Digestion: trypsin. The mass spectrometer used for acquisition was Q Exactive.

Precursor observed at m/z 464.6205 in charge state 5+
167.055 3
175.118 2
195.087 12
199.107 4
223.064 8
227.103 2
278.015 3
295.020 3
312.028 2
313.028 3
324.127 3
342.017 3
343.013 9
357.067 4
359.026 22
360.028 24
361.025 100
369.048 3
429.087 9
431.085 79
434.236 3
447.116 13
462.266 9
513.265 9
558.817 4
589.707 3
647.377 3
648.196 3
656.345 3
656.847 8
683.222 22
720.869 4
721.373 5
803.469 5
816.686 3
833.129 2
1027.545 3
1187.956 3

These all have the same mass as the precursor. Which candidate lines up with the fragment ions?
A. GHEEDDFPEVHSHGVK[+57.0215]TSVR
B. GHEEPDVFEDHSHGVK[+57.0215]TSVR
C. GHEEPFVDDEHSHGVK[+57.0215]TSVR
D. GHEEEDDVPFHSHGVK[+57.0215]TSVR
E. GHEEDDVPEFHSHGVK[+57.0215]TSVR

Option E, GHEEDDVPEFHSHGVK[+57.0215]TSVR. b and y ions matched in the spectrum: 8 for A, 7 for B, 7 for C, 8 for D and 10 for E.

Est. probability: 0.90
Peak assignments:
| m/z | ion |
|---|---|
| 175.118 | y1 |
| 462.266 | y4 |
| 647.377 | y5 |
| 803.469 | y7 |
| 656.345 | y11^2+ |
| 720.869 | y12^2+ |
| 513.265 | y13^3+ |
| 195.087 | b2 |
| 324.127 | b3 |
| 683.222 | b6 |
| 721.373 | y12^2+ isotope |